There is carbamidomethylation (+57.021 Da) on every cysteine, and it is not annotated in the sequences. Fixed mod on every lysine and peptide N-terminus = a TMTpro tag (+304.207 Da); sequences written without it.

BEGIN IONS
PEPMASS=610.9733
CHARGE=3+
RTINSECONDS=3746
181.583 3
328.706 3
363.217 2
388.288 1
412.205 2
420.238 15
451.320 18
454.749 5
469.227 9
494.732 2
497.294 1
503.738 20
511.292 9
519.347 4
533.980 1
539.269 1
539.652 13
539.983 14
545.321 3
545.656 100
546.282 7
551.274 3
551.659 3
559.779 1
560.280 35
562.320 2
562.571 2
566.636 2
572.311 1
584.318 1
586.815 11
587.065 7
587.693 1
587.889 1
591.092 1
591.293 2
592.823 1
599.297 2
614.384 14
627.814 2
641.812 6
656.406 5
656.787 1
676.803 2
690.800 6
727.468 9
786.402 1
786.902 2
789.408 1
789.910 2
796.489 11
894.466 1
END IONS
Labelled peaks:
451.320	y1 +K
614.384	y2 +Y
727.468	y3 +I
894.466	y4 +S(+79.97)
656.787	y7²⁺ +HS(+79.97)N
519.347	b2 +TI
656.406	b3 +H
328.706	b3²⁺
412.205	b4²⁺ +S(+79.97)
469.227	b5²⁺ +N
690.800	b8²⁺ +S(+79.97)IY
796.489	y4-H3PO4
539.269	y6-H3PO4²⁺
363.217	b4-H3PO4²⁺
420.238	b5-H3PO4²⁺
503.738	b6-H3PO4²⁺
560.280	b7-H3PO4²⁺
641.812	b8-H3PO4²⁺
Sequences that fit:
#1 TIHS(+79.97)NS(+79.97)IYK [99%]
Modified residues: phosphorylation on S4 and phosphorylation on S6
Elemental formula: C63[13C]14H127N15[15N]4O27P2
Error: +0.3 ppm
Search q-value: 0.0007
From protein: AP2 domain transcription factor (PF3D7_0604100, C6KSN9)
Protein positions: 1828-1836
Protein's organism: Plasmodium falciparum
Measured neutral mass: 1829.898 Da

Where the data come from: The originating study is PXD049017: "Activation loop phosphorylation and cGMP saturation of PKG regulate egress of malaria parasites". This sample is of Plasmodium falciparum 3D7 origin. The digestion used trypsin. The measurements used Orbitrap Eclipse as the mass spectrometer and CID for fragmentation.